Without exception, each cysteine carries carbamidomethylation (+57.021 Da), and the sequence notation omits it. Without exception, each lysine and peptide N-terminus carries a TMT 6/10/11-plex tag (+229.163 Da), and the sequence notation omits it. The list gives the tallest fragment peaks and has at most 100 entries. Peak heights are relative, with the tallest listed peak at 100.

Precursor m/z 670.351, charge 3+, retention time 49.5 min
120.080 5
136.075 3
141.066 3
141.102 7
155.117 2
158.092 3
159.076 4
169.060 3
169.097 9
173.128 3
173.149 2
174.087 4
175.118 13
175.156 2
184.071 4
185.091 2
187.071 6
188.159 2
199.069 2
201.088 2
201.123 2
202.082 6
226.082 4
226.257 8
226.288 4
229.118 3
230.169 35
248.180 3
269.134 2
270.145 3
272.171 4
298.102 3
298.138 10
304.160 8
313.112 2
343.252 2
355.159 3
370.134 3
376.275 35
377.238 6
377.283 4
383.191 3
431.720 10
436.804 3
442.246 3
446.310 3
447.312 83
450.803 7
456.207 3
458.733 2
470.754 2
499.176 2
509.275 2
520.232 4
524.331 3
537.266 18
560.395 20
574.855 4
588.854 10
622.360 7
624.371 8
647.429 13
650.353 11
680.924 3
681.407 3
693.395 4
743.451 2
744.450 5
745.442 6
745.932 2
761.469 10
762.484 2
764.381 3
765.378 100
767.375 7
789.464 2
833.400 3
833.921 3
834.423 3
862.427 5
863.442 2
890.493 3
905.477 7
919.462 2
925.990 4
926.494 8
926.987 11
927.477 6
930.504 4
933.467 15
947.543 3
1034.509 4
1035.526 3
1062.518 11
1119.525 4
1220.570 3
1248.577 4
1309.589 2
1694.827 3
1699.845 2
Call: FCLDPAEGENSIAK - 99%
Elemental formula: C82[13C]8H143N19[15N]2O28S; Theoretical neutral mass: 2008.0341 Da; Bond coverage: 13 of 13; Protein: Dystonin (DST, Q03001); Species: Homo sapiens; Residues the ladder does not order: none
Assigned peaks:
120.080 → F immonium
141.102 → int(PA-CO)
159.076 → int(EG-CO)
169.060 → int(EG-H2O)
169.097 → int(PA)
173.128 → int(SI-CO)
174.087 → int(NS-CO)
184.071 → int(NS-H2O)
187.071 → int(EG)
201.088 → int(AE)
201.123 → int(SI)
202.082 → int(NS)
229.118 → int(LD)
230.169 → cleaved tag
298.138 → int(PAE)
355.159 → int(PAEG)
376.275 → y(1)
377.238 → b(1)
447.312 → y(2)
509.275 → a(2)
537.266 → b(2)
560.395 → y(3)
622.360 → a(3)
647.429 → y(4)
650.353 → b(3)
743.451 → y(5)-H2O
744.450 → y(5)-NH3
761.469 → y(5)
765.378 → b(4)
862.427 → b(5)
905.477 → a(6)
930.504 → y(7)-NH3
933.467 → b(6)
947.543 → y(7)
1034.509 → a(7)
1062.518 → b(7)
1119.525 → b(8)
1248.577 → b(9)

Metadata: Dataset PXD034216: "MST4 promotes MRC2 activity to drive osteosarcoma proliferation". Species: Homo sapiens. The sample: strain: SaOS-2; material: osteosarcoma cells; tmt mix: MST4 overexpression and empty vector control, three replicates each. Digestion of the proteins employed trypsin. MS/MS on Orbitrap Fusion, fragmentation by HCD.